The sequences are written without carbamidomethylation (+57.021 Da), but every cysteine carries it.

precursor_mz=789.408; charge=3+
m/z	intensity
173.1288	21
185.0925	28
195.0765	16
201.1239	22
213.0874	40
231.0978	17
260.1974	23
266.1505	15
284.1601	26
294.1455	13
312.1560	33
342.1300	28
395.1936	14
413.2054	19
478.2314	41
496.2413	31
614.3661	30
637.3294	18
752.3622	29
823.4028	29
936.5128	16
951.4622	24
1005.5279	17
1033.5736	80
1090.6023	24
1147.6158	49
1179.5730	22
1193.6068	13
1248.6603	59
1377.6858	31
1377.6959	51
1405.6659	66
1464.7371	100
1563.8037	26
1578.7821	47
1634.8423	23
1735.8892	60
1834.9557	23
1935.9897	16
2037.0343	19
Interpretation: ETVTTVTAVSETGGPPEHDVVLK
Match confidence: 0.99
Mods: none; Formula: C102H168N26O38; Monoisotopic mass: 2365.2013 Da; Explained intensity: 54%; Bond coverage: 13 of 22; Protein match: AMP-activated protein kinase glycogen-binding domain-containing protein (SMACR_07073, A0A8S8ZLW7); Protein positions: 154-176; Protein's organism: Sordaria macrospora; Residues whose order the peaks leave open: E1-T2, V3-T4, P16-V21, L22-K23
Ions assigned: 260.1974 [y2+], 936.5128 [y8+], 1033.5736 [y9+], 1147.6158 [y11+], 1248.6603 [y12+], 1377.6959 [y13+], 1464.7371 [y14+], 1563.8037 [y15+], 1634.8423 [y16+], 1735.8892 [y17+], 1834.9557 [y18+], 1935.9897 [y19+], 231.0978 [b2+], 213.0874 [b2-H2O+], 312.1560 [b3-H2O+], 413.2054 [b4-H2O+], 173.1288 [int TV-CO], 201.1239 [int TV]

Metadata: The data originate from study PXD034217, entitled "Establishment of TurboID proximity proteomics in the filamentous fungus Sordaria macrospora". The biological material was derived from Sordaria macrospora. Protein cleavage by trypsin. Measurements were performed with Q Exactive HF as the instrument. These are deconvoluted peaks, so an ion of higher charge, the precursor included, can appear at its 1+ m/z.